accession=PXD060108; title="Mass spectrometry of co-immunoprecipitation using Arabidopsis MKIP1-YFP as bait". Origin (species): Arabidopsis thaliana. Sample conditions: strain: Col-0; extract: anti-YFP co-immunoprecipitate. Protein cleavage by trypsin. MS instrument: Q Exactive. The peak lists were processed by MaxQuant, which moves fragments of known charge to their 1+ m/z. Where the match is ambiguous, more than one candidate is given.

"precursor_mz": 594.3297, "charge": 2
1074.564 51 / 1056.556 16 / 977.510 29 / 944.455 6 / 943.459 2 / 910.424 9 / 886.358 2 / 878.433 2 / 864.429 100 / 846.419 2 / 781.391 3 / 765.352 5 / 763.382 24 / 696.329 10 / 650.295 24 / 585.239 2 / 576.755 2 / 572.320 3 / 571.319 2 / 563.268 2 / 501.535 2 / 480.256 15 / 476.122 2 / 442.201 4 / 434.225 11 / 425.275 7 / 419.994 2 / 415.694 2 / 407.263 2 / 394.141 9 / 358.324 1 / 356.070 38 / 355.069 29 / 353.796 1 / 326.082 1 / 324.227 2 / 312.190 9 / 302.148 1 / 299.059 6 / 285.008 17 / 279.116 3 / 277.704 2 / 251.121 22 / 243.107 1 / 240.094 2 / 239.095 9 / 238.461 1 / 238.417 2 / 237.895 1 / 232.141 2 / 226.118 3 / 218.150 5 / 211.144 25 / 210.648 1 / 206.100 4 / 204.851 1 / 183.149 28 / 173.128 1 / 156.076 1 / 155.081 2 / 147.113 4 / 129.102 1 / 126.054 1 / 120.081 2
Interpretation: LPITLSESEAK [high]
Modifications: none; Formula: C52H90N12O19; Calculated mass: 1186.6445 Da; Matched intensity: 61%; Bond coverage: 9 of 10; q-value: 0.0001; Observed mass: 1186.645 Da; Order not shown by the fragments: S8-E9
Explained peaks: [(864.429, "y8"), (1074.564, "y10"), (977.510, "y9"), (183.149, "a2"), (211.144, "b2"), (763.382, "y7"), (650.295, "y6"), (1056.556, "y10-H2O"), (480.256, "y9-H2O^2+"), (434.225, "y4"), (312.190, "int PIT"), (425.275, "b4"), (218.150, "y2"), (147.113, "y1"), (324.227, "b3"), (846.419, "y8-H2O"), (407.263, "b4-H2O"), (563.268, "y5"), (129.102, "y1-H2O")]